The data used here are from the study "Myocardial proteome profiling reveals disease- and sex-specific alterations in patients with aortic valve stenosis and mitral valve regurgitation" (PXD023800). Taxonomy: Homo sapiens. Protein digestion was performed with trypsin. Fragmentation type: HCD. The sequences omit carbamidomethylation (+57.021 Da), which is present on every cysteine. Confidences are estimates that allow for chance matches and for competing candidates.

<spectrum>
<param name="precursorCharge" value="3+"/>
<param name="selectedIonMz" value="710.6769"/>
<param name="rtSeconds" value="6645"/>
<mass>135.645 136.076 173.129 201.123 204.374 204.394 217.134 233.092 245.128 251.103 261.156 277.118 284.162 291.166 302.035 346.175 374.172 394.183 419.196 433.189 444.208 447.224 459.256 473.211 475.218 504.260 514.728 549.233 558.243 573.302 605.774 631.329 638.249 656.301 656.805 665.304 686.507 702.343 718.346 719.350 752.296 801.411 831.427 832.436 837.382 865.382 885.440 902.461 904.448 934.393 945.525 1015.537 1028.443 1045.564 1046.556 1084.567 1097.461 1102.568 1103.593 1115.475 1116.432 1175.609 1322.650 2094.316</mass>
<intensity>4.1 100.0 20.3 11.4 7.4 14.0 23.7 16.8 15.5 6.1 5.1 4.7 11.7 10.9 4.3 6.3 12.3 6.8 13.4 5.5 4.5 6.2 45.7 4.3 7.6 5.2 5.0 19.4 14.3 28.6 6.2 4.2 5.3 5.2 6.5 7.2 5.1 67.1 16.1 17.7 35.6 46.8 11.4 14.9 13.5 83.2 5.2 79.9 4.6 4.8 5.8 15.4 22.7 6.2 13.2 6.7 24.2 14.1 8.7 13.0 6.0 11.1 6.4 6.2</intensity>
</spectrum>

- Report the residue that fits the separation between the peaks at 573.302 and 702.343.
  The spacing comes out at 129.041. That corresponds to glutamate (E), residue mass 129.043.

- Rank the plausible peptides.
  1) NAAHEDGGIYSLTVENPAGSK (prob. 99%)

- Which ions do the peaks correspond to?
  imm. Y 136.076, SL-28 internal 173.129, SL internal 201.123, YS-18 internal 233.092, YS internal 251.103, y(3) 291.166, b(4) 394.183, b(9)^2+ 433.189, TVEN internal 444.208, y(5) 459.256, b(10)^2+ 514.728, b(11)-18^2+ 549.233, b(11)^2+ 558.243, y(6) 573.302, b(12)-18^2+ 605.774, b(6) 638.249, b(13)-18^2+ 656.301, b(13)-17^2+ 656.805, b(13)^2+ 665.304, y(7) 702.343, b(8) 752.296, y(8) 801.411, a(9) 837.382, b(9) 865.382, y(9)-17 885.440, y(9) 902.461, y(10) 1015.537, b(10) 1028.443, y(11)-18 1084.567, b(11)-18 1097.461, y(11) 1102.568, b(11) 1115.475

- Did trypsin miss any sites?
  Missed sites: 0.

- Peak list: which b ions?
  b4, b6, b8, b9, b10, b11 and b13.